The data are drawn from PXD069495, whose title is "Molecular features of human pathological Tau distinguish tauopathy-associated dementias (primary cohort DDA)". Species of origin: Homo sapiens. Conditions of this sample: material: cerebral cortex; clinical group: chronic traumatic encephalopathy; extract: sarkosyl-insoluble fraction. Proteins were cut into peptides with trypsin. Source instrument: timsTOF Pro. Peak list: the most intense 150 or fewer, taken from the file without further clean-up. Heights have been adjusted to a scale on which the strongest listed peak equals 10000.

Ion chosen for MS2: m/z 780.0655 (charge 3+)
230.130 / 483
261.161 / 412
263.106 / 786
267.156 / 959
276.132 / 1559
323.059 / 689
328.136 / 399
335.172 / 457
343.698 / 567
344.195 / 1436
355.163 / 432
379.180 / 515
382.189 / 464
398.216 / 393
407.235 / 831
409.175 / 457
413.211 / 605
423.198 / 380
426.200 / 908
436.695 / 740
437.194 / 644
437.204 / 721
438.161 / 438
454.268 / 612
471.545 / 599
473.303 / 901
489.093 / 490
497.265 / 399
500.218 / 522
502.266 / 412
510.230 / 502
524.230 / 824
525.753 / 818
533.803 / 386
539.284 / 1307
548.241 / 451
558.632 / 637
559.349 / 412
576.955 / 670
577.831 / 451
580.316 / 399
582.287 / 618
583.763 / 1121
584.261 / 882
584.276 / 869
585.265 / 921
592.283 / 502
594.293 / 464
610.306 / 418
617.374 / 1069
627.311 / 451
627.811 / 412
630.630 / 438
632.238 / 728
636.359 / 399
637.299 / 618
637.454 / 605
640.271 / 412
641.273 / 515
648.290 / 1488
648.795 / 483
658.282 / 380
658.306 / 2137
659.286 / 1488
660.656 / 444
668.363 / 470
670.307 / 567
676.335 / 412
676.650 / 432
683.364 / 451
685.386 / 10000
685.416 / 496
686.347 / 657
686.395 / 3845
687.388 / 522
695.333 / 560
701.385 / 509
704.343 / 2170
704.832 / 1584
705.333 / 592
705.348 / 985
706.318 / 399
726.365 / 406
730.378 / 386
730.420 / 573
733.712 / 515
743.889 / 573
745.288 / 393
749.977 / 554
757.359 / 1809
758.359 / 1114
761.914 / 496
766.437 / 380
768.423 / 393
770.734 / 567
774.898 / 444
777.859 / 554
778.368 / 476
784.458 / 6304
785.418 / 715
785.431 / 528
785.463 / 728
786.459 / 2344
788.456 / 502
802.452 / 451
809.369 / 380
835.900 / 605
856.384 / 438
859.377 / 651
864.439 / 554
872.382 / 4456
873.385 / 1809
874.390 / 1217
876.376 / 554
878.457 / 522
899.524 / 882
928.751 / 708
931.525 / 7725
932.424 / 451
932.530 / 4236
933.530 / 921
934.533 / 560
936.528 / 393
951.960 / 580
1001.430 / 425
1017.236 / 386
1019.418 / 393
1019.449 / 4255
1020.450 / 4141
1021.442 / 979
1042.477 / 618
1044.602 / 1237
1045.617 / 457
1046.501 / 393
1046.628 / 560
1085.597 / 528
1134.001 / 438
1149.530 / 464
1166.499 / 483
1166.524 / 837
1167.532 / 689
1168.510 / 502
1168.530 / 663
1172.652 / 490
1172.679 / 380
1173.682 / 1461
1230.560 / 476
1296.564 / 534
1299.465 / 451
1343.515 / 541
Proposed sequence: M[Oxidation]PPSASAVDFFQLFVPDNVLK
Confidence in the match: 0.99
Alternatives: -
Molecular formula: C109H164N24O31S
Monoisotopic mass: 2337.1715 Da
Matched intensity: 46%
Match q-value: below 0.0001
Taxon: Homo sapiens
Order taken from the database: M1-A5, S6-A7, P16-D17, N18-K21
Peaks accounted for:
- y6, 685.39
- y8, 931.53
- y7, 784.46
- b9, 872.38
- b10, 1019.45
- y8+i, 932.53
- b10+i, 1020.45
- y6+i, 686.40
- b8, 757.36
- b9+i, 873.39
- internal FVP, 344.20
- internal PDNVL, 539.28
- y9, 1044.60
- b9+2i, 874.39
- b8+i, 758.36
- y8+2i, 933.53
- internal VPDN, 426.20
- y4, 473.30
- b11, 1166.52
- y7+i, 785.46
- b11+i, 1167.53
- b11+2i, 1168.53
- y8+3i, 934.53
- b5, 500.22
- y10, 1172.65
- y6-NH3, 668.36
- b7-CH4SO, 594.29
- y10-H2O²⁺, 577.83
- b10-H2O, 1001.43
- b7-H2O, 640.27
- b7, 658.28
- y7-H2O, 766.44